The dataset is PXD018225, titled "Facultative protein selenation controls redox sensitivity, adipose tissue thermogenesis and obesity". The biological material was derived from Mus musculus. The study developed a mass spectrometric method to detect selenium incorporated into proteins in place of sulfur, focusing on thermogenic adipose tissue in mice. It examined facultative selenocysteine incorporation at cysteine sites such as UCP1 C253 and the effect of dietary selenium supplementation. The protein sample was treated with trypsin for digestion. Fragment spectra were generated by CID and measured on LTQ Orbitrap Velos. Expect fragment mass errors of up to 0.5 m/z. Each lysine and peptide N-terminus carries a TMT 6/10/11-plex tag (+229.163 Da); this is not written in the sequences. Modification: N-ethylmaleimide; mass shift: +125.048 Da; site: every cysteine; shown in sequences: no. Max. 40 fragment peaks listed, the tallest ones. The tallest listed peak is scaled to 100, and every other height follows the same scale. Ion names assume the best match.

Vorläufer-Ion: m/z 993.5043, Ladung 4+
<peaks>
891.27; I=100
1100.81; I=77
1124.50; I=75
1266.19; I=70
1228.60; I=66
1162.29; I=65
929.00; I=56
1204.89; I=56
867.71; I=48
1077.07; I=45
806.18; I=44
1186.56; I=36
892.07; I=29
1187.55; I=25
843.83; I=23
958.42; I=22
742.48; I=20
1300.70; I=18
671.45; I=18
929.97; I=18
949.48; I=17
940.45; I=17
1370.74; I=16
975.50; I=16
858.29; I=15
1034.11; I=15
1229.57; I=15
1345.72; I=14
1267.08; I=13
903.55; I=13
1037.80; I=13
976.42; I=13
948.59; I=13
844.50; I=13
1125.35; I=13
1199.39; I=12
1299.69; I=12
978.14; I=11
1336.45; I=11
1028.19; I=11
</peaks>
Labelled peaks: 891.27 b(24)+++, 1100.81 b(29)+++, 1124.50 b(30)+++, 1266.19 b(34)+++, 1228.60 b(9), 1162.29 b(31)+++, 929.00 b(25)+++, 1204.89 b(32)+++, 867.71 b(23)+++, 806.18 b(21)+++, 1186.56 y(10), 1187.55 y(10) 13C, 958.42 y(9), 742.48 y(7), 1300.70 b(23)++, 671.45 y(6), 949.48 y(18)++, 1370.74 y(12), 858.29 y(24)+++ or b(6), 1034.11 b(27)+++, 1299.69 y(11), 1336.45 b(24)++
Putative IDs:
1. LADDVDLEQVANETHGHVGADLAALCSEAALQAIR isolated at M+1 (85%)
Mods: only the fixed ones | Chemical formula: C166[13C]4H274N47[15N]O59S | Theoretical neutral mass: 3968.9741 Da | Neutral mass: 3969.988 Da (M+1 peak)